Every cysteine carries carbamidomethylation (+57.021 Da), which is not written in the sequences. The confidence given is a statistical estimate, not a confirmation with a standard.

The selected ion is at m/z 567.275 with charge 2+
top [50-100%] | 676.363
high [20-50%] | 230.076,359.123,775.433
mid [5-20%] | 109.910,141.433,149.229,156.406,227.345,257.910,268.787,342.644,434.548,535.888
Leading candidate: DNEVTAISER
Match confidence: very likely
Formula: C45H76N14O20
Calculated mass: 1132.5360 Da
Share of listed intensity explained: 54%
Bonds covered: 3 of 9
Taxon: Ferrimicrobium acidiphilum
Measured neutral mass: 1132.535 Da
Fragment assignments: y(6) (676.363), b(3) (359.123), y(7) (775.433), b(2) (230.076)

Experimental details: Material from Ferrimicrobium acidiphilum DSM 19497 was analysed. The sample: strain: DSM 19497; material: cells. The proteins were cleaved with trypsin. Setup: Orbitrap Fusion, HCD.